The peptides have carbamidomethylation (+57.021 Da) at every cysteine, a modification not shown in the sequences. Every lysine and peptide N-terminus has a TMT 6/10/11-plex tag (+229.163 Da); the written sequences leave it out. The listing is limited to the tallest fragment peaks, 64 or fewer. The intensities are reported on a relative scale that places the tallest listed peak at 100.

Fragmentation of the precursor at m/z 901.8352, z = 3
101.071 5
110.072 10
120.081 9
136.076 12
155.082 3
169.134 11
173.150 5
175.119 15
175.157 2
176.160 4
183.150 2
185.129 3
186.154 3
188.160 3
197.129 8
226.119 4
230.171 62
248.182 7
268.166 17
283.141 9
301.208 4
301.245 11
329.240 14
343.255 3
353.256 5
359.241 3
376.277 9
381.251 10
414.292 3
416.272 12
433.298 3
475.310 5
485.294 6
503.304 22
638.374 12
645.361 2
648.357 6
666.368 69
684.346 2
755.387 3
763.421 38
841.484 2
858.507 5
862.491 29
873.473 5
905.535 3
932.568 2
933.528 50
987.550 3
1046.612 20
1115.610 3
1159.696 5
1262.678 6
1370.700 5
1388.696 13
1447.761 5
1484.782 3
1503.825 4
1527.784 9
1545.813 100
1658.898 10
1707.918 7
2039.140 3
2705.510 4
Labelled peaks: 175.119 = y1, 858.507 = y4, 987.550 = y5, 1115.610 = y6, 1262.678 = y7, 1447.761 = y9, 329.240 = b1, 416.272 = b2, 503.304 = b3, 666.368 = b4, 763.421 = b5, 862.491 = b6, 933.528 = b7, 1046.612 = b8, 1159.696 = b9, 841.484 = y4-NH3, 1527.784 = y10-NH3, 485.294 = b3-H2O, 648.357 = b4-H2O, 301.245 = a1, 475.310 = a3, 638.374 = a4, 905.535 = a7, 155.082 = int. PG, 169.134 = int. PV-CO, 185.129 = int. AL, 197.129 = int. PV, 268.166 = int. PVA, 283.141 = int. PGQ, 381.251 = int. PVAL, 101.071 = immonium Q, 120.081 = immonium F, 136.076 = immonium Y, 230.171 = whole tag
Call: VSSYPVALIPGQFQEYYKR 0.99
PTMs: only the fixed ones; Calculated monoisotopic mass: 2702.4838 Da; Error: +0.0 ppm; Share of listed intensity explained: 68%; Backbone bonds with an ion: 15 of 18; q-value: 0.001; Measured neutral mass: 2702.484 Da; Residues whose order the peaks leave open: G11-Q12, Y16-K18

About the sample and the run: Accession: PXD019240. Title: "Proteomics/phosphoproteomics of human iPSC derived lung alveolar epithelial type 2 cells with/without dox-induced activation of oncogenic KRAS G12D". Sample species: Homo sapiens. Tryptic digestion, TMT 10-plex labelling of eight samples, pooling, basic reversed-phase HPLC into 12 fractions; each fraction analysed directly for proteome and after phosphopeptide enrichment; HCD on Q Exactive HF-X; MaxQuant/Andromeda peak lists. Proteolysis: trypsin. For these measurements the instrument was Q Exactive HF-X. Processing: isotope clusters collapsed and converted to charge 1; other peaks left as measured.